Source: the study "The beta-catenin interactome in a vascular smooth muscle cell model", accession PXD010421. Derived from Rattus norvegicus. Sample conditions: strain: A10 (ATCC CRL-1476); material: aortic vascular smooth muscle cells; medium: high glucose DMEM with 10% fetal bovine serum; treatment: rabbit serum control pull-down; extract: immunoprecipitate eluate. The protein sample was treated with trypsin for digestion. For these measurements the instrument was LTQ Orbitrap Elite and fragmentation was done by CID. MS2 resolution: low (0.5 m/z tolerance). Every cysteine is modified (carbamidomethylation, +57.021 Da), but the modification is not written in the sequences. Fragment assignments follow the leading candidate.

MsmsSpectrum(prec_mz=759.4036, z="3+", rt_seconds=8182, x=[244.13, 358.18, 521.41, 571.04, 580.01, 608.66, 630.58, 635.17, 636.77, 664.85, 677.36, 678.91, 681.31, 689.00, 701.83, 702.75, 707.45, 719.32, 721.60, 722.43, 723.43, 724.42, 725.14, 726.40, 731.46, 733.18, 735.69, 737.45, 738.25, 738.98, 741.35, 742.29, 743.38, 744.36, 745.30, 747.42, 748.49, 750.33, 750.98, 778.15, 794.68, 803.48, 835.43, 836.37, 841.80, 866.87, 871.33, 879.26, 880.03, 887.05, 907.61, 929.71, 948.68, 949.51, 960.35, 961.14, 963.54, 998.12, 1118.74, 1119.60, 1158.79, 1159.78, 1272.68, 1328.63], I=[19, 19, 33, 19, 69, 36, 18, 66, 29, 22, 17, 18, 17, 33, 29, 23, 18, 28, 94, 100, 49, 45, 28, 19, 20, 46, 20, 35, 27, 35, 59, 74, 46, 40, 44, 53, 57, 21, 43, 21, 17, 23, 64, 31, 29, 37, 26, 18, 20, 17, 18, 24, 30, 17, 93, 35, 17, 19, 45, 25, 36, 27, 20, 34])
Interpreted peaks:
- 244.13: y2
- 358.18: y3
- 521.41: y4
- 635.17: y5
- 722.43: y6
- 835.43: y7
- 948.68: y8
- 1158.79: y10
- 580.01: y10++
- 636.77: y11++
- 1118.74: b10
- 608.66: b11++
- 1328.63: b12
- 664.85: b12++
- 721.60: b13++
- 778.15: b14++
- 960.35: b17++
- 571.04: y10-H2O++
- 723.43: y6 isotope
- 836.37: y7 isotope
- 949.51: y8 isotope
- 1119.60: b10 isotope
- 1159.78: y10 isotope
First choice: EGFNALEPFLPILISNYNPK
Probability: 0.99
Mods: none | Formula: C108H162N24O30 | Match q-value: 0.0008 | Protein match: Small ribosomal subunit protein mS29 (Dap3, A0A0G2K264) | Location: 330-349 | Organism: Rattus norvegicus | Order not shown by the fragments: E1-F9, P19-K20